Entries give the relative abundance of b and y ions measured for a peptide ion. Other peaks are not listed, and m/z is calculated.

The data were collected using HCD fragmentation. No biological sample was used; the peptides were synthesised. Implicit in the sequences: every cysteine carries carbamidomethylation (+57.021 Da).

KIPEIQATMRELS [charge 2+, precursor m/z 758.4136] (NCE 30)
{106.05, 11} [y1] {219.13, 14} [y2] {242.19, 156} [b2] {468.23, 85} [y8^2] {504.28, 35} [y4] {524.78, 18} [y9^2] {581.37, 9} [b5] {635.32, 61} [y5]
{637.82, 999} [y11^2] {649.35, 47} [b11^2] {694.37, 86} [y12^2] {705.89, 54} [b12^2] {709.42, 8} [b6] {736.37, 138} [y6] {807.40, 261} [y7] {935.46, 301} [y8]
{1048.55, 261} [y9] {1177.59, 93} [y10] {1274.64, 846} [y11] {1387.72, 31} [y12]

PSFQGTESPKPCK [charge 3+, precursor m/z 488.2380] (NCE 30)
{147.11, 367} [y1] {185.09, 564} [b2] {307.14, 78} [y2] {315.18, 179} [y5^2] {358.69, 210} [y6^2] {404.20, 683} [y3] {460.22, 172} [b4] {502.25, 408} [y9^2]
{532.29, 78} [y4] {566.28, 300} [y10^2] {618.29, 90} [b6] {629.34, 478} [y5] {639.81, 619} [y11^2] {683.33, 999} [y12^2] {716.38, 284} [y6] {747.33, 142} [b7]
{845.42, 167} [y7] {946.47, 85} [y8] {1003.49, 374} [y9]

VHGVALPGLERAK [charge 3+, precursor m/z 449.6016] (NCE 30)
{147.11, 22} [y1] {218.15, 3} [y2] {232.63, 4} [b5^2] {237.13, 280} [b2] {252.15, 6} [y4^2] {289.18, 5} [b6^2] {294.16, 113} [b3] {308.69, 39} [y5^2]
{337.20, 14} [y6^2] {337.70, 4} [b7^2] {374.25, 49} [y3] {385.73, 999} [y7^2] {393.22, 87} [b4] {442.27, 26} [y8^2] {464.26, 490} [b5] {477.79, 16} [y9^2]
{503.29, 164} [y4] {555.84, 75} [y11^2] {577.35, 368} [b6] {616.38, 140} [y5] {624.36, 39} [y12^2] {673.40, 589} [y6] {674.40, 159} [b7] {731.42, 43} [b8]
{770.45, 785} [y7] {883.54, 15} [y8] {954.57, 23} [y9]

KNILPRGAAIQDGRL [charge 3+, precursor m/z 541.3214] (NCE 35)
{132.10, 22} [y1] {243.15, 35} [b2] {288.20, 5} [y2] {294.66, 4} [y5^2] {345.22, 344} [y3] {351.20, 7} [y6^2] {356.23, 30} [b3] {361.74, 5} [b6^2]
{425.77, 3} [b8^2] {460.25, 41} [y4] {461.29, 15} [b9^2] {469.31, 17} [b4] {517.83, 9} [b10^2] {528.80, 13} [y10^2] {577.33, 306} [y11^2] {581.86, 5} [b11^2]
{588.31, 83} [y5] {633.87, 374} [y12^2] {639.37, 30} [b12^2] {667.88, 8} [b13^2] {690.41, 460} [y13^2] {701.39, 28} [y6] {747.43, 999} [y14^2] {772.43, 15} [y7]
{843.47, 8} [y8] {900.49, 34} [y9] {921.56, 17} [b9] {1034.65, 10} [b10]

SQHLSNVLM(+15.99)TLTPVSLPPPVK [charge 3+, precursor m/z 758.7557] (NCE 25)
{147.11, 39} [y1] {440.29, 35} [y4] {466.24, 32} [b4] {467.29, 418} [y9^2] {513.76, 58} [b9^2] {517.82, 206} [y10^2] {537.34, 354} [y5] {553.27, 30} [b5]
{564.28, 204} [b10^2] {620.82, 123} [b11^2] {671.35, 493} [b12^2] {737.46, 145} [y7] {766.38, 142} [b7] {879.47, 120} [b8] {933.58, 999} [y9] {1026.50, 56} [b9]
{1034.62, 544} [y10] {1240.64, 112} [b11] {1341.68, 114} [b12]

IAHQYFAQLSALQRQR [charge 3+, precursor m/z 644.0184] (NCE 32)
{175.12, 95} [y1] {185.13, 34} [b2] {303.18, 22} [y2] {322.19, 255} [b3] {429.75, 11} [y7^2] {450.25, 71} [b4] {480.24, 13} [b8^2] {486.29, 26} [y8^2]
{550.32, 37} [y9^2] {585.84, 111} [y10^2] {613.31, 20} [b5] {615.82, 14} [b11^2] {659.37, 271} [y11^2] {700.42, 11} [y5] {740.90, 858} [y12^2] {760.38, 10} [b6]
{804.93, 999} [y13^2] {831.41, 15} [b7] {858.49, 15} [y7] {873.46, 190} [y14^2] {908.98, 51} [y15^2] {959.47, 17} [b8]

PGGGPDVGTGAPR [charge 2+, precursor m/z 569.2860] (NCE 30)
{155.08, 528} [b2] {175.12, 322} [y1] {212.10, 335} [b3] {269.12, 414} [b4] {272.17, 248} [y2] {481.20, 473} [b6] {558.30, 999} [y6] {580.27, 155} [b7]
{657.37, 346} [y7] {869.45, 354} [y9] {926.47, 219} [y10] {983.49, 404} [y11] {1040.51, 665} [y12]